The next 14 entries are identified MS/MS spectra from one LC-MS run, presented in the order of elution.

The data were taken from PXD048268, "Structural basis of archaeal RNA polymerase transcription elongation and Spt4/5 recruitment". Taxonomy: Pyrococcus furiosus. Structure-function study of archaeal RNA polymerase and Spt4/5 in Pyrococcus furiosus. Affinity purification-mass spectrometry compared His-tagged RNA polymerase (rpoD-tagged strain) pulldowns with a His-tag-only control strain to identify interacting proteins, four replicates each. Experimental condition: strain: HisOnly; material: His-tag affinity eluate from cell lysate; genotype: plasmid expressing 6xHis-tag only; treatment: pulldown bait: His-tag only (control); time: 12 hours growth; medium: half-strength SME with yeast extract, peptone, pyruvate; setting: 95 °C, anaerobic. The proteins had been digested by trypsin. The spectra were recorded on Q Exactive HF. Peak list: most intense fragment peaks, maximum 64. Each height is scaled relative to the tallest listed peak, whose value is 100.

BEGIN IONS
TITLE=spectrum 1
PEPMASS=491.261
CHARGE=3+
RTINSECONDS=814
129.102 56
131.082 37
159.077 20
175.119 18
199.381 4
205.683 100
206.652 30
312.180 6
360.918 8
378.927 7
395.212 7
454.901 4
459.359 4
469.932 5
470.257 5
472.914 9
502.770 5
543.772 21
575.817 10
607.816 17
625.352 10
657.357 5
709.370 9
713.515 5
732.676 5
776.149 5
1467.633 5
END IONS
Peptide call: SAVKEALGEKM(+15.99)HR [very likely, 90%]
Chemical formula: C61H106N20O20S | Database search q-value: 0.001
Fragment assignments:
- a2, 131.08
- y9^2, 543.77
- b2, 159.08
- y1, 175.12
- y10^2, 607.82
- y10-64^2, 575.82
- y11-64^2, 625.35
- y6-64, 709.37
- y3-64, 395.21
- y2, 312.18
- y11^2, 657.36
- precursor-64^3, 469.93

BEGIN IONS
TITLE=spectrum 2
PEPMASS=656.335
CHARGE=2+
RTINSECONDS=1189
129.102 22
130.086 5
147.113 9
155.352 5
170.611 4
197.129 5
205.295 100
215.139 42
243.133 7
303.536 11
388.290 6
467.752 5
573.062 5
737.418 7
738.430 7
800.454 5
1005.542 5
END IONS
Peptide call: ELANM(+15.99)GYELKK [very likely, 90%]
Chemical formula: C57H94N14O19S | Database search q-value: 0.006
Fragment assignments:
- a2, 215.14
- y1-18, 129.10
- y1, 147.11
- b2, 243.13
- y6, 737.42
- y3, 388.29
- y9-64, 1005.54
- y1-17, 130.09

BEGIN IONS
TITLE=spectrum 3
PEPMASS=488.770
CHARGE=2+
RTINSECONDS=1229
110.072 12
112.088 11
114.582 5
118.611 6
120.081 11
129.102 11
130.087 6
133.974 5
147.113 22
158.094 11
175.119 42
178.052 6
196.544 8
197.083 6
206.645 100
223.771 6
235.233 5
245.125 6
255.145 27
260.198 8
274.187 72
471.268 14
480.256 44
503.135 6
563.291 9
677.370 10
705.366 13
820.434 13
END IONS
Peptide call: RGSLGFSPR [near certain, 99%]
Chemical formula: C42H69N15O12 | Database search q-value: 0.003
Fragment assignments:
- precursor-17^2, 480.26
- y1, 175.12
- y2-17, 255.15
- b5, 471.27
- y8, 820.43
- b7, 705.37
- imm. F, 120.08
- y1-17, 158.09
- imm. R-17, 112.09
- a7, 677.37
- y5, 563.29
- y4-17^2, 245.13

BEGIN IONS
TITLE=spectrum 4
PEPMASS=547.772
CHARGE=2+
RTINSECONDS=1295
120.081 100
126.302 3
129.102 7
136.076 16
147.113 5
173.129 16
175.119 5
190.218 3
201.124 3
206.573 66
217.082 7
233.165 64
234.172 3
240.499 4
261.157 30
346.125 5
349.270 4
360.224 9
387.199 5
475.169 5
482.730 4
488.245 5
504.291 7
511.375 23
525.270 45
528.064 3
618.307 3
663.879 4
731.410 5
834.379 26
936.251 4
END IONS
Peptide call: FLSEEEVNK [near certain, 99%]
Chemical formula: C48H75N11O18 | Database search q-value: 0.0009
Fragment assignments:
- imm. F, 120.08
- a2, 233.17
- b2, 261.16
- b7, 834.38
- LS-28 internal, 173.13
- y3, 360.22
- y1-18, 129.10
- SE internal, 217.08
- SEEE internal, 475.17
- y1, 147.11
- SEE internal, 346.13
- y5, 618.31
- LS internal, 201.12

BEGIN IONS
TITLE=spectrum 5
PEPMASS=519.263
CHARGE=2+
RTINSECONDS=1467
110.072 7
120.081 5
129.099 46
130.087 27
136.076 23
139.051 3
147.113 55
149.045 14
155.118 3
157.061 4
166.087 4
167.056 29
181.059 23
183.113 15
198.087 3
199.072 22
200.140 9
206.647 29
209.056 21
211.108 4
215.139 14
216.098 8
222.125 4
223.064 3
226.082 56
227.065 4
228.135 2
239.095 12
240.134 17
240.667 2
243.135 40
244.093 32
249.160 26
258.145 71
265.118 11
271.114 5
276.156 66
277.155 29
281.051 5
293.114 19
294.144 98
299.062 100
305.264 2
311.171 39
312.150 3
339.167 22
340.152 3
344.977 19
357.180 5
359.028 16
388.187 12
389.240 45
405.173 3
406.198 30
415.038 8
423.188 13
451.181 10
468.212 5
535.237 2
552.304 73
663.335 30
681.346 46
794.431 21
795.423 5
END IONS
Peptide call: ENIEYLEK [near certain, 99%]
Chemical formula: C46H72N10O17 | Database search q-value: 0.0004
Fragment assignments:
- y4, 552.30
- y2-18, 258.15
- y2, 276.16
- b2-18, 226.08
- y1, 147.11
- y5, 681.35
- y3, 389.24
- IE internal, 243.14
- b2, 244.09
- y5-18, 663.34
- IEY internal, 406.20
- YL internal, 277.16
- y1-17, 130.09
- YL-28 internal, 249.16
- imm. Y, 136.08
- b3-18, 339.17
- y6, 794.43
- EY internal, 293.11
- IE-28 internal, 215.14
- IEY-18 internal, 388.19
- EY-28 internal, 265.12
- NI-28 internal, 200.14
- a2, 216.10
- b3, 357.18
- b4-18, 468.21
- b2-17, 227.07
- b3-17, 340.15
- EYLE internal, 535.24
- NI internal, 228.14

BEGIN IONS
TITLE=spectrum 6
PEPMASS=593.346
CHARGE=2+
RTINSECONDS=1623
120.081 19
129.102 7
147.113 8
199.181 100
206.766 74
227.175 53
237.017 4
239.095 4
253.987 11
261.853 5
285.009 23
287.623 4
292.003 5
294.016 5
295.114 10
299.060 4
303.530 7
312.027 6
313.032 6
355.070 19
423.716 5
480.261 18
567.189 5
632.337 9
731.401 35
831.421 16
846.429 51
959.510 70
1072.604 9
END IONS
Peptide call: ILLDVAREEK [near certain, 99%]
Chemical formula: C52H92N14O17 | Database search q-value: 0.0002
Fragment assignments:
- a2, 199.18
- y8, 959.51
- b2, 227.18
- y7, 846.43
- y6, 731.40
- y8^2, 480.26
- y5, 632.34
- y9, 1072.60
- y1, 147.11
- y1-18, 129.10
- y7^2, 423.72

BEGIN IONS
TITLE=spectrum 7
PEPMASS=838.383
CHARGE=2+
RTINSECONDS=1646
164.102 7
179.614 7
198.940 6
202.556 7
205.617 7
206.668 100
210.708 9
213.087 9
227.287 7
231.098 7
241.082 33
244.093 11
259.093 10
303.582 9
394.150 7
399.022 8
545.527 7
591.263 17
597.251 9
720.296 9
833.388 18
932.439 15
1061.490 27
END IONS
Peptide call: EEENIEVIEGEEEK [very likely, 90%]
Chemical formula: C69H110N16O32 | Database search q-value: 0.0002
Fragment assignments:
- b2-18, 241.08
- y9, 1061.49
- y7, 833.39
- y5, 591.26
- y8, 932.44
- EN internal, 244.09
- b2, 259.09
- y6, 720.30
- b5-18, 597.25
- a2, 231.10

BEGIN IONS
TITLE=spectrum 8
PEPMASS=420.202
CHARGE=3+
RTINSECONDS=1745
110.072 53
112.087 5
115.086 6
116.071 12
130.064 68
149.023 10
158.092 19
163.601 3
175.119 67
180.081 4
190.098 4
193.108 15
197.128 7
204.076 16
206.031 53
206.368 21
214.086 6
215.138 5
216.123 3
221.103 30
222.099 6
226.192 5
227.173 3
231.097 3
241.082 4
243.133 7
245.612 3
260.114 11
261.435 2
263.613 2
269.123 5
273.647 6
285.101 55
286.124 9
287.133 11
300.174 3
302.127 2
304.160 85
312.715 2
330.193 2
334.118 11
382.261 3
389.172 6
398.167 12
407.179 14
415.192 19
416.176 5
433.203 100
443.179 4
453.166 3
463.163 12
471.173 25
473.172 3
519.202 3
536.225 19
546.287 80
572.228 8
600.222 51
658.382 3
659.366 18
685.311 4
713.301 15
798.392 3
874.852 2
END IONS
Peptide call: HM(+15.99)WEIIEER [near certain, 99%]
Chemical formula: C55H83N15O17S | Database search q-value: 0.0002
Fragment assignments:
- y3, 433.20
- y2, 304.16
- y4, 546.29
- y1, 175.12
- b2, 285.10
- imm. H, 110.07
- b4, 600.22
- b2-64, 221.10
- b3, 471.17
- b4-64, 536.23
- y3-18, 415.19
- y1-17, 158.09
- y5, 659.37
- b5, 713.30
- b3-64, 407.18
- M(+15.99)WE internal, 463.16
- y2-17, 287.13
- a4, 572.23
- EI internal, 243.13
- y4^2, 273.65
- EI-28 internal, 215.14
- y3-17, 416.18
- imm. R-17, 112.09
- a3, 443.18
- a5, 685.31
- b3-18, 453.17
- II internal, 227.17
- y5^2, 330.19

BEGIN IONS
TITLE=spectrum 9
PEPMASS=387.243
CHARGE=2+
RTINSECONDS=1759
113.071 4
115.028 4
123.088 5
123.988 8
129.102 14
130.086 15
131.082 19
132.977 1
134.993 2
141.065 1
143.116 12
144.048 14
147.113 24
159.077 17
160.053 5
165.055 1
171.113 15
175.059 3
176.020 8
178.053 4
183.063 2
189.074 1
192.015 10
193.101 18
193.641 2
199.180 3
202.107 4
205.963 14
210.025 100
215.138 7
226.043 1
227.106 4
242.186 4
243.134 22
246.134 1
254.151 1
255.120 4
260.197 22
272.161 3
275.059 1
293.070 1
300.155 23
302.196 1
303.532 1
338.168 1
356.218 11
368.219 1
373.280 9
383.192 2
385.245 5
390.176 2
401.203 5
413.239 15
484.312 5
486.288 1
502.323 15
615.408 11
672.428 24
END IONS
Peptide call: TGLEIIK [near certain, 99%]
Chemical formula: C35H64N8O11 | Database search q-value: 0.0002
Fragment assignments:
- y6, 672.43
- y1, 147.11
- GLE internal, 300.16
- y2, 260.20
- a2, 131.08
- b2, 159.08
- GLEI internal, 413.24
- y4, 502.32
- y1-17, 130.09
- y1-18, 129.10
- LEI internal, 356.22
- y5, 615.41
- y3, 373.28
- y4-18, 484.31
- b4, 401.20
- y2-18, 242.19
- b3, 272.16
- b4-18, 383.19
- b3-18, 254.15
- b2-18, 141.07

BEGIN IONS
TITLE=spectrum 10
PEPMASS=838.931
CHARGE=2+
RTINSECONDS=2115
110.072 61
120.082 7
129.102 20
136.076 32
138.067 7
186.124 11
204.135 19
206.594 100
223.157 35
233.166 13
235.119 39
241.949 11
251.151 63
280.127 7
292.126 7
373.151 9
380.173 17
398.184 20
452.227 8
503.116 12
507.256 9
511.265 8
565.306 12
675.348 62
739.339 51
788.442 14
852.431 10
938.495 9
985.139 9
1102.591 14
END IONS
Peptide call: YPHLSNILPAM(+15.99)GYGK [very likely, 90%]
Chemical formula: C77H117N19O21S | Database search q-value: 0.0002
Fragment assignments:
- y7-64, 675.35
- imm. H, 110.07
- y7, 739.34
- imm. Y, 136.08
- b3, 398.18
- y1-18, 129.10
- y2, 204.14
- b3-18, 380.17
- y11-64, 1102.59
- y2-18, 186.12
- y8, 852.43
- y5-64, 507.26
- b8, 938.50
- PAM(+15.99)G internal, 373.15
- HLSN internal, 452.23
- b4, 511.27

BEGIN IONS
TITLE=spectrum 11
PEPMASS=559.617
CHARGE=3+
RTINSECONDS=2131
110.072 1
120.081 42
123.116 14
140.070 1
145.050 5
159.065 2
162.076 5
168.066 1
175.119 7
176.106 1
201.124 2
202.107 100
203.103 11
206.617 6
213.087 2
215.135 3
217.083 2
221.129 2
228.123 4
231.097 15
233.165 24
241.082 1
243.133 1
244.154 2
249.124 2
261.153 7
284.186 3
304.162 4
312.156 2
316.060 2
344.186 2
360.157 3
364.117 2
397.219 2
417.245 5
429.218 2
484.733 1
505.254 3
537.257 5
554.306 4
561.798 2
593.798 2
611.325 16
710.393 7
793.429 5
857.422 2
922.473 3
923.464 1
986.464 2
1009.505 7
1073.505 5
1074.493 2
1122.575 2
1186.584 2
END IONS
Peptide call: LFTELSEM(+15.99)VGHIER [near certain, 99%]
Chemical formula: C73H117N19O24S | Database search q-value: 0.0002
Fragment assignments:
- imm. F, 120.08
- a2, 233.17
- y5, 611.33
- y9-64, 1009.51
- y6, 710.39
- y1, 175.12
- y9^2, 537.26
- y3, 417.25
- y9, 1073.51
- y7-64, 793.43
- y2, 304.16
- y4, 554.31
- y8-64, 922.47
- y9-64^2, 505.25
- SEM(+15.99) internal, 364.12
- y7^2, 429.22
- y10^2, 593.80
- y10-64^2, 561.80
- y7, 857.42
- y8, 986.46
- y10, 1186.58
- y7-64^2, 397.22
- y8-18^2, 484.73
- imm. H, 110.07

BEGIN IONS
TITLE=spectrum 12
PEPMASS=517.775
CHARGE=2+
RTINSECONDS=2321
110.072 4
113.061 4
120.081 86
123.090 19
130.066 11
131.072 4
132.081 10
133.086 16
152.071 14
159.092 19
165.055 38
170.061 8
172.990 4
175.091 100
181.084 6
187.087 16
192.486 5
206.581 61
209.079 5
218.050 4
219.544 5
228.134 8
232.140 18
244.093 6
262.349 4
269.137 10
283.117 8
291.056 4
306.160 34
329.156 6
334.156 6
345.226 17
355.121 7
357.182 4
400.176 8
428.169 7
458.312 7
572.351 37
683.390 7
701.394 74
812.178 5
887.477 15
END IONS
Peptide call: FWENIIGR [near certain, 99%]
Chemical formula: C49H71N13O12 | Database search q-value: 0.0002
Fragment assignments:
- imm. F, 120.08
- y6, 701.39
- y5, 572.35
- a2, 306.16
- imm. W, 159.09
- y2, 232.14
- y3, 345.23
- y7, 887.48
- NI internal, 228.13
- y6-18, 683.39
- y4, 458.31
- b2, 334.16
- EN internal, 244.09

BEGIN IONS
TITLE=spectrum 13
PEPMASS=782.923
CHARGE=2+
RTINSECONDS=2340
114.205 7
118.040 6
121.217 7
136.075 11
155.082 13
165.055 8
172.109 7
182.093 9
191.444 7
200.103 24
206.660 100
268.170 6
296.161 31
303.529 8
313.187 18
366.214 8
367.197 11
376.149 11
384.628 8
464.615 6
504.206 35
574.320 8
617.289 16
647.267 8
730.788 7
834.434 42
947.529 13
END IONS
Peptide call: QALAYAIPYDQIAK [very likely, 90%]
Chemical formula: C73H113N17O21 | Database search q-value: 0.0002
Fragment assignments:
- y7, 834.43
- PYDQ internal, 504.21
- b3-17, 296.16
- b2, 200.10
- b3, 313.19
- PYDQI internal, 617.29
- y8, 947.53
- b4-17, 367.20
- PYD internal, 376.15
- imm. Y, 136.08
- b2-18, 182.09
- b4-18, 366.21
- y5, 574.32
- a2, 172.11

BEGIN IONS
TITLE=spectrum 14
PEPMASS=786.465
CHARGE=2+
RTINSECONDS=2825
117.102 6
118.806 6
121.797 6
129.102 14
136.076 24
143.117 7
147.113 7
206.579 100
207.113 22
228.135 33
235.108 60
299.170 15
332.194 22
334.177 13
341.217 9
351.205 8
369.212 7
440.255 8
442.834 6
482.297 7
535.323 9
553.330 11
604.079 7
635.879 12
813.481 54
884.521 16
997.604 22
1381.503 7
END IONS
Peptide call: YAVQLLAPASIIAGGK [very likely, 90%]
Chemical formula: C73H122N18O20 | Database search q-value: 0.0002
Fragment assignments:
- b2, 235.11
- y9, 813.48
- VQ internal, 228.14
- imm. Y, 136.08
- y11, 997.60
- y4, 332.19
- a2, 207.11
- y10, 884.52
- AVQ internal, 299.17
- y1-18, 129.10
- b3, 334.18
- VQL internal, 341.22
- PASI internal, 369.21
- PASII internal, 482.30
- y1, 147.11